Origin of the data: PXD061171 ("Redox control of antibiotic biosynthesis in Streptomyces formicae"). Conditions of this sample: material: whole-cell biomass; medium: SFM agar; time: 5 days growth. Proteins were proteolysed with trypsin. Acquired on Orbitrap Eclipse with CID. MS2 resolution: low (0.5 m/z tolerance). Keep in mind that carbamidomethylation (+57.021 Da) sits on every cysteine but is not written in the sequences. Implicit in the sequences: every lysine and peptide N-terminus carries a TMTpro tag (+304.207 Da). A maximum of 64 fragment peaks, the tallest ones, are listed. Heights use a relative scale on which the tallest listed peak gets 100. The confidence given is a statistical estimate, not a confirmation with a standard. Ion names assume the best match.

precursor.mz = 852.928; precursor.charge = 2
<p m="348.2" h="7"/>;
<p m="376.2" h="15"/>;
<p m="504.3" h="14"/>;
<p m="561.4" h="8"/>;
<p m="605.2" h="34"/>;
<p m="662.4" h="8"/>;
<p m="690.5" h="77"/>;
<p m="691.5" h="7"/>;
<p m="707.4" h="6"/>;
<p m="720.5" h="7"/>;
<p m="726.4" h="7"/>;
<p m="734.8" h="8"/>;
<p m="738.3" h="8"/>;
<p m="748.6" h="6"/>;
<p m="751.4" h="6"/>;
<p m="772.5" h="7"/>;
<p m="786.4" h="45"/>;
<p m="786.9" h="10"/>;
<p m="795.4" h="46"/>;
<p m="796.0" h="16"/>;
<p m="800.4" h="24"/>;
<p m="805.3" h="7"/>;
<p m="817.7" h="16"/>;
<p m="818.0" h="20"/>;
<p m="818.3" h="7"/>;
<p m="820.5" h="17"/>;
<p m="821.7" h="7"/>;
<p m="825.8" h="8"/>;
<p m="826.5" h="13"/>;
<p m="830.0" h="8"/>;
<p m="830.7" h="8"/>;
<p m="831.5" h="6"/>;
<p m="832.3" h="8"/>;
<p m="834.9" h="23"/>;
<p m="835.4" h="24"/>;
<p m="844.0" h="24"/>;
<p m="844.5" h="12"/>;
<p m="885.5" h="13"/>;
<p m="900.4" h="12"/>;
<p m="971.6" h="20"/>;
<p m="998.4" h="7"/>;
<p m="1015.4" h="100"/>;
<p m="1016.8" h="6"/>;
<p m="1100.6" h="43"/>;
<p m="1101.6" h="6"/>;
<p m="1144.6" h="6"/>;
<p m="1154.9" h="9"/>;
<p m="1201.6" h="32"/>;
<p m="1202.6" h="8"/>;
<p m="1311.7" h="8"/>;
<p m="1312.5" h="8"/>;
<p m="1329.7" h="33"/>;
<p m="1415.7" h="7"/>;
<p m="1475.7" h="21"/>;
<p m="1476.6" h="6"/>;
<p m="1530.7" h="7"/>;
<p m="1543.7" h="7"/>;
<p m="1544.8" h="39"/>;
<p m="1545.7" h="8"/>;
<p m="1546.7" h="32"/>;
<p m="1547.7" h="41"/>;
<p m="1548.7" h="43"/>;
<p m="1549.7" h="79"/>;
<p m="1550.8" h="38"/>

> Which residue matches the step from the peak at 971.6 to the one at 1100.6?
The spacing comes out at 129.0. That corresponds to glutamate (E), residue mass 129.0.

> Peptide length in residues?
The peptide has 12 residues.

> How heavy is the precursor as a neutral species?
1703.841 Da, the result of (m/z minus 1.00728) times 2.

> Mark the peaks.
605.2 -> y4, 805.3 -> y6, 1015.4 -> y8, 1144.6 -> y9, 1201.6 -> y10, 1329.7 -> y11, 376.2 -> b1, 504.3 -> b2, 561.4 -> b3, 690.5 -> b4, 971.6 -> b7, 1100.6 -> b8, 1415.7 -> b10, 786.4 -> b11 2+, 998.4 -> y8-NH3, 1311.7 -> y11-H2O, 348.2 -> a1, 662.4 -> a4, 900.4 -> y7-H2O or b6, 844.0 -> prec-H2O 2+, 691.5 -> b4 isotope, 1101.6 -> b8 isotope, 1202.6 -> y10 isotope

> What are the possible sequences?
AQGEPLAEWERD
Certainty: 99%

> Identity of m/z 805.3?
That's y6 at m/z 805.3, in other words the last 6 residues (AEWERD), charge 1+.